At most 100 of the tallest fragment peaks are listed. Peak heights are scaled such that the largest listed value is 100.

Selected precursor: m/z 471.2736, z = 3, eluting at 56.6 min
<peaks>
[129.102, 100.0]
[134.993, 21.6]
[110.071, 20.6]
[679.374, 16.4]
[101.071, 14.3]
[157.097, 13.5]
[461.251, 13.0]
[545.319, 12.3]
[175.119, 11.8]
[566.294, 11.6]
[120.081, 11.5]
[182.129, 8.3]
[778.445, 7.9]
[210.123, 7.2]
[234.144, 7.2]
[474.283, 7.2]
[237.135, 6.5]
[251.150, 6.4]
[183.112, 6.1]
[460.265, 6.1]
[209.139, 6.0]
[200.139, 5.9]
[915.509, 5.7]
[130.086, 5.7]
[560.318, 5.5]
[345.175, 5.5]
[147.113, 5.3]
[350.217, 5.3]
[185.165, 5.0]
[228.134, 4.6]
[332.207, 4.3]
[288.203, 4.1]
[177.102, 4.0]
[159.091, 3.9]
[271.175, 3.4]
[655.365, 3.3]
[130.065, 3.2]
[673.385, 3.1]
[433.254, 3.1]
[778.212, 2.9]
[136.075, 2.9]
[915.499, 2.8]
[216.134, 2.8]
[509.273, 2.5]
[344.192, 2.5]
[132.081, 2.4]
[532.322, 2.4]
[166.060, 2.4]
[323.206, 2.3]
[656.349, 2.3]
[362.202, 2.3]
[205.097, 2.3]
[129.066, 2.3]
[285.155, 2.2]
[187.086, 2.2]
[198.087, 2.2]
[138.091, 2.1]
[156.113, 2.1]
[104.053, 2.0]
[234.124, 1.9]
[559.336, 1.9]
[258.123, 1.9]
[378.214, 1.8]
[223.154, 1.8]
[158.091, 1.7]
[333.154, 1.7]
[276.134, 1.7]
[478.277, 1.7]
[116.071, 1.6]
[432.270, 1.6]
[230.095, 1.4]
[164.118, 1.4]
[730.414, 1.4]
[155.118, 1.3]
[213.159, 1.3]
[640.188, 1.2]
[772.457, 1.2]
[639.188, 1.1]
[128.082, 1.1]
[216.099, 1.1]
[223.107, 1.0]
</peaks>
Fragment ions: 147.113 [y1]; 234.144 [y2]; 362.202 [y3]; 509.273 [y4]; 566.294 [y5]; 679.374 [y6]; 778.445 [y7]; 915.509 [y8]; 157.097 [b2]; 285.155 [b3]; 130.086 [y1-NH3]; 216.134 [y2-H2O]; 344.192 [y3-H2O]; 345.175 [y3-NH3]; 129.102 [a2]; 177.102 [internal-GF-CO]; 185.165 [internal-VI-CO]; 198.087 [internal-QS-H2O]; 200.139 [internal-VQ-CO]; 205.097 [internal-GF]; 209.139 [internal-HV-CO]; 213.159 [internal-VI]; 216.099 [internal-QS]; 223.154 [internal-IH-CO]; 228.134 [internal-VQ]; 237.135 [internal-HV]; 251.150 [internal-IH]; 276.134 [internal-FQ]; 333.154 [internal-GFQ]; 350.217 [internal-VIH]; 478.277 [internal-QVIH]; 101.071 [Imm-Q]; 110.071 [Imm-H]; 120.081 [Imm-F]
Candidate: GVQVIHVLGFQSK, probability 99%
Modified residues: none; Molecular formula: C65H106N18O17; Calculated monoisotopic mass: 1410.7983 Da; Mass error: +0.5 ppm; Protein match: Dihydroorotate dehydrogenase B (NAD(+)), electron transfer subunit (pyrK, A0A0B6AW21); Protein positions: 134-146; Organism: Priestia megaterium; Precursor neutral mass: 1410.799 Da; Order not fixed by the main ion series: G1-V2, V4-I5

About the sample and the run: Sample organism: Priestia megaterium NBRC 15308 = ATCC 14581. The sample: strain: NBRC 15308 (ATCC 14581). Proteolysis: trypsin. Analysis was carried out on Q Exactive.